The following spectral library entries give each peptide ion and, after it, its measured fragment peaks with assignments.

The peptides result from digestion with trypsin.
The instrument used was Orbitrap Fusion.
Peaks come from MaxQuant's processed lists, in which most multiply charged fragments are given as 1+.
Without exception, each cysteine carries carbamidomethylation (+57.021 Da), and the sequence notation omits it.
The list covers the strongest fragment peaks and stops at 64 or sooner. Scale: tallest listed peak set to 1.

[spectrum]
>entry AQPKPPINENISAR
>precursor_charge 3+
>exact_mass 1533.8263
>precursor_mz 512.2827
Product m/z	rel_int	Annotation
101.071	0.051	Q immonium
110.071	0.103
120.081	0.081
121.668	0.033
126.626	0.036
129.102	0.715
130.086	0.040
133.061	0.090
136.076	0.244
137.060	0.046
143.841	0.041
147.112	0.119
160.043	0.117
162.165	0.036
166.050	0.189
172.108	0.072	a2
173.056	0.108
175.119	0.213	y1
183.076	0.287	b2-NH3
183.150	0.038
200.103	0.338	b2
201.123	0.046
206.402	0.057
208.108	0.188
210.023	0.055
221.129	0.075
221.247	0.175
225.630	0.063
226.155	0.161
236.104	0.045
246.181	0.041
254.148	0.080
262.151	0.798
268.168	0.042
283.141	0.063
289.192	0.132
307.139	0.060
317.186	0.144
326.186	0.045
333.190	0.095	y3
377.180	0.110
390.181	0.048
446.272	0.074	y4
449.226	0.181
455.224	0.128
507.275	0.066	y9^2
560.307	0.051	y5
591.307	0.090
662.349	0.123
663.329	0.043
707.377	0.077
803.393	0.100	y7
897.446	0.071
970.516	0.039
1013.531	0.109	y9
1110.581	0.185
1110.591	1.000	y10
Confidence in the match: very high

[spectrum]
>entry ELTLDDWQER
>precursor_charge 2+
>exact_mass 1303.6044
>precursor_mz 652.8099
Product m/z	rel_int	Annotation
101.071	0.063	Q immonium
102.055	0.075	a1
110.071	0.070
115.087	0.048
120.081	0.129
129.102	0.132
130.086	0.041
136.076	0.106
143.081	0.044
143.118	0.080
144.066	0.073
147.113	0.081
149.045	0.082
159.091	0.073	W immonium
167.055	0.097
169.133	0.045
173.128	0.073
175.119	0.288	y1
178.053	0.057
187.144	0.395
189.087	0.057
197.128	0.266
199.071	0.103
201.122	0.103	LD-CO internal
210.025	0.346
215.139	0.834	a2
220.064	0.038
220.560	0.099
221.084	0.100
225.042	0.115
225.123	0.152	b2-H2O
226.120	0.056
229.118	0.040	LD internal
229.977	0.297
236.102	0.043
239.095	0.145
243.134	0.243	b2
285.009	0.095
298.177	0.055
299.062	0.071
304.161	0.099	y2
308.160	0.095
326.172	0.218	b3-H2O
330.165	0.045	TLD internal
341.016	0.050
342.017	0.105
344.181	0.056	b3
352.150	0.038
355.069	0.380
359.027	1.000
393.250	0.146
429.088	0.058
430.088	0.108
432.218	0.082	y3
442.016	0.059
443.022	0.093
537.214	0.068
618.300	0.402	y4
654.418	0.089
733.326	0.405	y5
830.338	0.035	y6-H2O
848.353	0.852	y6
961.438	0.275	y7
1062.482	0.484	y8
Confidence in the match: very high

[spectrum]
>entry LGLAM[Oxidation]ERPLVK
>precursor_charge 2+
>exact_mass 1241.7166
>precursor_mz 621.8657
Product m/z	rel_int	Annotation
101.071	0.182
105.066	0.914
110.072	0.253
120.082	0.184
123.989	0.116
129.102	0.526	y1-H2O
130.066	0.132
130.087	0.485	y1-NH3
136.076	0.235
143.118	0.093	a2
147.113	0.902	y1
157.134	0.162
159.091	0.611
160.043	0.329
164.035	0.092
171.077	0.135
171.113	0.385	b2
171.150	0.252
175.119	0.262
176.020	0.181
178.053	0.753
181.061	0.299
185.129	0.086
185.166	0.175
192.014	0.108
199.072	0.160
199.181	0.308
210.026	0.442
211.144	0.149
216.099	1.000
220.065	0.229
221.110	0.085
227.176	0.319
228.173	0.103
235.144	0.118
241.134	0.160
242.149	0.171
246.182	0.230	y2
252.037	0.415
258.161	0.511
263.139	0.248
284.198	0.284	b3
286.157	0.144
302.437	0.082
342.612	0.079
443.748	0.087
480.270	0.170	y8^2
544.259	0.087
565.322	0.090	y10^2
589.866	0.300	p-CH4SO^2
731.344	0.286
741.451	0.150	y6
854.456	0.087
888.488	0.107	y7
895.530	0.251	y8-CH4SO
959.544	0.212	y8
998.776	0.091
1044.461	0.153
1089.371	0.097
1096.642	0.139
1262.528	0.311
1262.548	0.181
1361.603	0.676
1647.727	0.374
Confidence in the match: very high

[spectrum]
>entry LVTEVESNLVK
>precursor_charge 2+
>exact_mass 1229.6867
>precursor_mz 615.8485
Product m/z	rel_int	Annotation
110.072	0.119
120.080	0.091
123.989	0.033
129.102	0.478	y1-H2O
130.086	0.142	y1-NH3
133.061	0.038
134.993	0.092
136.075	0.136
137.059	0.164
141.065	0.035
143.082	0.034
147.112	0.243	y1
160.043	0.106
161.091	0.046
171.077	0.057
171.150	0.097
173.128	0.104
175.120	0.061
176.020	0.227
178.053	0.236
183.113	0.153
183.148	0.058
185.091	0.040
185.165	1.000	a2
186.629	0.034
189.087	0.038
192.014	0.101
193.097	0.034
194.030	0.098
201.123	0.132
203.102	0.121
209.091	0.056
210.026	0.432
211.009	0.305
213.160	0.371	b2
220.064	0.051
226.119	0.076
229.118	0.108
231.097	0.165
243.139	0.043
244.094	0.037
246.180	0.061	y2
252.036	0.103
260.195	0.054
330.165	0.041	VTE internal
343.160	0.060
356.071	0.048
357.064	0.305
425.199	0.125
444.362	0.035
460.246	0.056
509.232	0.037
554.288	0.048
555.090	0.063
560.343	0.099	y5
672.329	0.036
689.385	0.084	y6
784.379	0.069
788.449	0.262	y7
802.393	0.091
917.482	0.066	y8
989.540	0.236
1018.545	0.308	y9
1019.525	0.151
Confidence in the match: very high

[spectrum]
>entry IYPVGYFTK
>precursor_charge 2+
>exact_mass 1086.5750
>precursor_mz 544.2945
Product m/z	rel_int	Annotation
101.071	0.018
110.072	0.015
119.049	0.016
120.081	0.144	F immonium
129.102	0.185	y1-H2O
130.065	0.194
130.086	0.077	y1-NH3
134.994	0.016
136.076	1.000	Y immonium
143.117	0.022
147.113	0.122	y1
159.077	0.020
159.092	0.034
169.133	0.359	PV-CO internal
170.060	0.066
173.129	0.023
175.119	0.016
189.057	0.024
197.129	0.135	PV internal
199.179	0.021
201.123	0.035
209.056	0.067
210.025	0.058
210.149	0.017
215.139	0.013
217.137	0.033
220.554	0.071
221.093	0.021	GY internal
221.129	0.152
222.092	0.019
228.134	0.014
230.152	0.028	y2-H2O
234.145	0.042
241.996	0.036
248.160	0.103	y2
249.126	0.027
249.159	0.555	a2
254.150	0.103	PVG internal
277.155	0.073	b2
293.116	0.018
337.150	0.035
337.211	0.051
354.237	0.041
368.161	0.037	GYF internal
389.218	0.098
395.227	0.088	y3
417.212	0.083	YPVG internal
446.868	0.015
451.196	0.017
469.203	0.026
472.204	0.022
494.707	0.033
516.287	0.014
536.290	0.044
550.265	0.015
564.284	0.037	PVGYF internal
615.313	0.397	y5
714.387	0.194	y6
744.440	0.015
745.433	0.016
793.424	0.032	y7-H2O
811.436	0.644	y7
838.463	0.018
841.485	0.039
Confidence in the match: very high

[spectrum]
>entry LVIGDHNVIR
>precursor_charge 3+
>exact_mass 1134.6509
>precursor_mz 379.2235
Product m/z	rel_int	Annotation
101.072	0.017
104.017	0.101
110.072	0.115	H immonium
115.975	0.022
117.066	0.039
120.081	0.056
127.022	0.023
129.103	0.092
130.087	0.053
136.076	0.040
143.118	0.041
144.048	0.319
145.032	0.075
145.061	0.055
147.113	0.085
149.023	0.059
157.132	0.018
159.113	0.028
160.043	0.043
166.086	0.036
171.114	0.037
175.119	0.125	y1
176.020	0.049
178.054	0.024
185.165	0.439	a2
187.144	0.290
188.020	0.017
197.128	0.016
199.180	0.128
201.123	0.021
210.027	0.018
213.161	0.075	b2
215.139	0.125
220.410	0.058
224.995	0.024
227.176	0.024
234.144	0.039
248.038	0.023
248.948	0.343
260.197	0.046
265.961	0.030
266.959	1.000
284.970	0.042
288.203	0.027	y2
308.062	0.023
310.115	0.024	GDH internal
323.020	0.137
333.212	0.020
355.233	0.017
373.282	0.026
387.274	0.031	y3
396.713	0.018	y7-H2O^2
397.208	0.015	y7-NH3^2
483.326	0.023
484.309	0.055
501.322	0.164	y4
533.331	0.057
614.426	0.031
621.385	0.017
638.375	0.236	y5
671.444	0.048
753.399	0.025	y6
810.421	0.318	y7
923.507	0.120	y8
Confidence in the match: very high